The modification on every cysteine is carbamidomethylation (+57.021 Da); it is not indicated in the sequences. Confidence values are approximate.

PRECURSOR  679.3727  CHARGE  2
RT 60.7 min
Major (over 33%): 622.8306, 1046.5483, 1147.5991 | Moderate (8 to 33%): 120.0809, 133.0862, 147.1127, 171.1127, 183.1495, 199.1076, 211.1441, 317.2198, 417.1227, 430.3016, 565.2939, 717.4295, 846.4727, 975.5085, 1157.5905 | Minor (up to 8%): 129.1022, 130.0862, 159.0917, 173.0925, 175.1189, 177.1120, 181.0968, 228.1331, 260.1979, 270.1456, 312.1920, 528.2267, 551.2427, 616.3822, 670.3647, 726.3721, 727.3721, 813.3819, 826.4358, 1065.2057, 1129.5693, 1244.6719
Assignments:
| m/z | ion |
|---|---|
| 147.11 | y1 |
| 260.20 | y2 |
| 317.22 | y3 |
| 430.30 | y4 |
| 616.38 | y5 |
| 717.43 | y6 |
| 846.47 | y7 |
| 975.51 | y8 |
| 1046.55 | y9 |
| 1147.60 | y10 |
| 622.83 | y11++ |
| 211.14 | b2 |
| 312.19 | b3 |
| 129.10 | y1-H2O |
| 130.09 | y1-NH3 |
| 565.29 | y10-H2O++ |
| 183.15 | a2 |
| 670.36 | precursor-H2O++ |
| 171.11 | internal LG |
| 173.09 | internal TA |
| 181.10 | internal PT-H2O |
| 199.11 | internal PT |
| 270.15 | internal PTA |
| 528.23 | internal PTAEE |
| 159.09 | imm(W) |
Best hit: LPTAEETWLGLK, probability 70%; or IPTAEETWLGLK, probability 30%
Measured neutral mass: 1356.731 Da

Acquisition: The sample comes from Homo sapiens. Fragmentation: HCD.